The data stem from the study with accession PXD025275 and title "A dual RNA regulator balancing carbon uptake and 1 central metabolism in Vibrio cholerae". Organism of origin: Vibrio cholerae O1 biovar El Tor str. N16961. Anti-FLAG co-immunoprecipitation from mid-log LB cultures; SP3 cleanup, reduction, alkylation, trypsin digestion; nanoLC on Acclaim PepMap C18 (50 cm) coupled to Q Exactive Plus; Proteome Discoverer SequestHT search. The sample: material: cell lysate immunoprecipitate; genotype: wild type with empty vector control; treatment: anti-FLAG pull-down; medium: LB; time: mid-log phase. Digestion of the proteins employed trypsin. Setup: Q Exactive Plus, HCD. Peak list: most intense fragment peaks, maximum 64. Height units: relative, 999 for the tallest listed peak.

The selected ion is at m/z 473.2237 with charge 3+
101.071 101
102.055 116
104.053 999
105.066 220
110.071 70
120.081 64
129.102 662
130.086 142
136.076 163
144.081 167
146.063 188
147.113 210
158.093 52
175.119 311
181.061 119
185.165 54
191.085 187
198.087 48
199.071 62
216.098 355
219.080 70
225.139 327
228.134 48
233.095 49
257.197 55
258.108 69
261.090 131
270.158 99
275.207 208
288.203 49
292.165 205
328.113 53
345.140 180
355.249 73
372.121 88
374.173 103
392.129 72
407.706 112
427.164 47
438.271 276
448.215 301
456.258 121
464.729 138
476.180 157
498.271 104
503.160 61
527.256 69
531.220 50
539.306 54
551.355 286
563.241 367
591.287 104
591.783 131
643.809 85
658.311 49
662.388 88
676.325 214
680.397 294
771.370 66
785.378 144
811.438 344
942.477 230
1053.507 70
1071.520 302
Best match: MSQEMMELYKK - 99%
Elemental formula: C60H100N14O19S3 | Calculated monoisotopic mass: 1416.6451 Da | Explained intensity: 63% | Bond coverage: 10 of 10 | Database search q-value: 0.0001 | Protein's organism: Vibrio cholerae | Measured neutral mass: 1416.649 Da | Order taken from the database: none
Peak assignments:
101.071 101 Imm-Q
102.055 116 Imm-E
104.053 999 Imm-M
105.066 220 ?
110.071 70 ?
120.081 64 ?
129.102 662 y1-H2O
130.086 142 y1-NH3
136.076 163 Imm-Y
144.081 167 ?
146.063 188 ?
147.113 210 y1
158.093 52 ?
175.119 311 ?
181.061 119 ?
185.165 54 ?
191.085 187 a2
198.087 48 internal SQ-H2O
199.071 62 ?
216.098 355 internal SQ
219.080 70 b2
225.139 327 ?
228.134 48 ?
233.095 49 internal EM-CO
257.197 55 y2-H2O
258.108 69 internal QE
261.090 131 internal EM
270.158 99 ?
275.207 208 y2
288.203 49 ?
292.165 205 internal YK
328.113 53 ?
345.140 180 internal SQE
355.249 73 ?
372.121 88 ?
374.173 103 internal MEL
392.129 72 internal EMM
407.706 112 ?
427.164 47 ?
438.271 276 y3
448.215 301 ?
456.258 121 ?
464.729 138 ?
476.180 157 b4
498.271 104 ?
503.160 61 ?
527.256 69 y8-H2O 2+
531.220 50 ?
539.306 54 ?
551.355 286 y4
563.241 367 ?
591.287 104 y9-H2O 2+
591.783 131 y9-NH3 2+
643.809 85 y10 2+
658.311 49 ?
662.388 88 y5-H2O
676.325 214 ?
680.397 294 y5
771.370 66 ?
785.378 144 ?
811.438 344 y6
942.477 230 y7
1053.507 70 y8-H2O
1071.520 302 y8